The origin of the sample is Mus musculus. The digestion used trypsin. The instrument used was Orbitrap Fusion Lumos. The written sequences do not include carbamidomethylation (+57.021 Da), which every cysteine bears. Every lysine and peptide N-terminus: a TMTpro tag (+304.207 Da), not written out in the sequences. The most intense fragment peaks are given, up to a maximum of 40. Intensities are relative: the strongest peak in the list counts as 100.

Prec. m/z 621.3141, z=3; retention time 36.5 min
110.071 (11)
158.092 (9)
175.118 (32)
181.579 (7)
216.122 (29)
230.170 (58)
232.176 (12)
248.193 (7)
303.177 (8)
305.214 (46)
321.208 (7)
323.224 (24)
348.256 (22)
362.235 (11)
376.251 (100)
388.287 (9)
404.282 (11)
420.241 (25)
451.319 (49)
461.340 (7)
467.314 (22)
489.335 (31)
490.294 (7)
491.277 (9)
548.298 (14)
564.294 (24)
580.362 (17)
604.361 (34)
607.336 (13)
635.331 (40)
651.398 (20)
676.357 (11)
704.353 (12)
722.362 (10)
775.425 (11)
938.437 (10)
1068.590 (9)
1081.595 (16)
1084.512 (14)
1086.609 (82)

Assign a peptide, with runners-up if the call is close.
DSGASTDDSAAEK
Certainty: high, 99%

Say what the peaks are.
305.21 tag ion; 420.24 b(1); 451.32 y(1); 564.29 b(3); 580.36 y(2); 607.34 a(4); 635.33 b(4); 651.40 y(3); 704.35 b(5)-H2O; 722.36 b(5); 938.44 b(7)

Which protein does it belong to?
Plexin domain-containing protein 2 (Plxdc2, Q9DC11), residues 436 to 448.

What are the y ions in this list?
y1, y2 and y3.

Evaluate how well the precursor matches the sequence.
Calc. m/z 621.3139, error +0.4 ppm.

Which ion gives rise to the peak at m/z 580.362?
At m/z 580.362: y(2), corresponding to the last 2 residues (EK), charge 1+.